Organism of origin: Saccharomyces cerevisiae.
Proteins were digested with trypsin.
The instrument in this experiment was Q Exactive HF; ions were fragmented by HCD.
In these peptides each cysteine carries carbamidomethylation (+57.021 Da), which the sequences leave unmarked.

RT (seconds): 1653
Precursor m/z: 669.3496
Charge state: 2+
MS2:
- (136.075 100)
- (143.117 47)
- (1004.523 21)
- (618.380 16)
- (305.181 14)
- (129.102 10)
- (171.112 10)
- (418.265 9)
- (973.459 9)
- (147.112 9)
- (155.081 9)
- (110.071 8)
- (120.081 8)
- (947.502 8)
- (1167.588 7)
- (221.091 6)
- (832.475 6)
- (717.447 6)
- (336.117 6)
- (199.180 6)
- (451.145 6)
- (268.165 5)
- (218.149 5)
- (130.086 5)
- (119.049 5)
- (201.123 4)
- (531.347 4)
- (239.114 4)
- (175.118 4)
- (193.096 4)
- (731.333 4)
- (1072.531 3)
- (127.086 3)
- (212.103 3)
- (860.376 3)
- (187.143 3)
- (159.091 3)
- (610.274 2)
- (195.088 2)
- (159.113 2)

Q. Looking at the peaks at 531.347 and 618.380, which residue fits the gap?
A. The separation is 87.033, consistent with serine (S) at residue mass 87.032.

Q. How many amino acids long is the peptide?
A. It contains 13 residues.

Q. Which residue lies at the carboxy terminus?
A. Lysine (K).

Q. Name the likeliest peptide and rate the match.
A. GIYGDDVSLLSAK
Posterior probability: 0.99
Alternative assignments: none close

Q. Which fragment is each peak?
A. 136.075 Imm-Y, 143.117 a(2), 1004.523 y(10), 618.380 y(6), 305.181 y(3), 129.102 y(1)-H2O, 171.112 b(2), 418.265 y(4), 147.112 y(1), 947.502 y(9), 1167.588 y(11), 221.091 internal YG, 832.475 y(8), 717.447 y(7), 336.117 internal YGD, 451.145 internal YGDD, 218.149 y(2), 130.086 y(1)-NH3, 201.123 y(2)-NH3, 531.347 y(5), 193.096 internal YG-CO

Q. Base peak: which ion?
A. That peak, m/z 136.075, is Imm-Y: the immonium ion of tyrosine.

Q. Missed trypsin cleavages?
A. No missed sites.

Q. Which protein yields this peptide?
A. Protoporphyrinogen oxidase (HEM14, P40012), residues 186 to 198.

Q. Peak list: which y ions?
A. y1, y2, y3, y4, y5, y6, y7, y8, y9, y10 and y11.